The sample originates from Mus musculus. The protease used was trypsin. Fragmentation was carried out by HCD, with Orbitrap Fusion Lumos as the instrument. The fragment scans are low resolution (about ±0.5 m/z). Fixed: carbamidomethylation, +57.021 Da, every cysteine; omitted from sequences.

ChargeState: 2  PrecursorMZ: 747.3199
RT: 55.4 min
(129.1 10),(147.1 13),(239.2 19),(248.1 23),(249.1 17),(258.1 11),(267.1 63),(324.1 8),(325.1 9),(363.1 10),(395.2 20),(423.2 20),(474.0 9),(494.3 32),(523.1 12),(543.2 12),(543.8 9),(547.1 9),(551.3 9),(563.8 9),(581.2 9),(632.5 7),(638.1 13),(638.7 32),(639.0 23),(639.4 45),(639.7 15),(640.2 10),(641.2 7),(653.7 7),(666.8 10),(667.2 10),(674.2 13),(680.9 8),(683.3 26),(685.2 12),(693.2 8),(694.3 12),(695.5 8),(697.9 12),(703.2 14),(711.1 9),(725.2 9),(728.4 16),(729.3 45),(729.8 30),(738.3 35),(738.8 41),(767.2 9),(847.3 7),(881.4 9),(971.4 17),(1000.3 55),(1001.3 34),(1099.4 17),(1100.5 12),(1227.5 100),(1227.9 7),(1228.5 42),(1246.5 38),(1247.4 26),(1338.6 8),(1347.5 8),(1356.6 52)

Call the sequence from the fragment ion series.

Taking the precursor at m/z 747.3199 with its charge of 2+, we get a neutral mass of 1492.625 Da.

y series, reading in from the C-terminus, initial value water plus a proton (19.018):
y1 147.1: +128.1 = K/Q
y2 248.1: +101.0 = T
y3 363.1: +115.0 = D
y4 523.1: +160.0 = C(+57.02)
y5 638.1: +115.0 = D
y 1000.3: +362.2 = an unread stretch
y 1099.4: +99.1 = V
y 1227.5: +128.1 = a gap that fits K/Q, or A + G (order open)
y 1356.6: +129.1 = E
Step from the last y ion to MH+: 137.0 = H

b ions, from the N-terminus, starting at a proton (1.007):
b2 267.1: +266.1 = a gap that fits E + H (order open)
b3 324.1: +57.0 = G
b4 395.2: +71.1 = A
b5 494.3: +99.1 = V
b6 581.2: +86.9 = S
b7 728.4: +147.2 = F
b9 971.4: +243.0 = a gap that fits D + K/Q, or E + N, or G + W, or R + S (order open)
b11 1246.5: +275.1 = a gap that fits C(+57.02) + D, or F + K/Q, or K/Q + M(+15.99) (order open)
b12 1347.5: +101.0 = T
Gap between the last b ion and the whole peptide (MH+, less water): 128.1 = K/Q

From b 728.4, y 638.1 and the neutral mass: 128.1 = K/Q

Peptide matched to the spectrum: HEGAVSFQDCDTK, computed mass 1492.625 Da. Caveat: nothing in these steps tells K from Q.

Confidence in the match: 0.99
Assignments: [(1227.5, "y11"), (267.1, "b2"), (1000.3, "y8"), (1356.6, "y12"), (738.8, "p-H2O++"), (1246.5, "b11"), (1001.3, "y8 isotope"), (494.3, "b5"), (1247.4, "b11 isotope"), (248.1, "y2"), (395.2, "b4"), (239.2, "a2"), (971.4, "b9"), (1099.4, "y9"), (728.4, "b7"), (674.2, "b12++"), (147.1, "y1"), (638.1, "y5"), (523.1, "y4"), (1100.5, "y9 isotope"), (129.1, "y1-H2O"), (363.1, "y3"), (581.2, "b6"), (324.1, "b3"), (1338.6, "y12-H2O"), (1347.5, "b12")]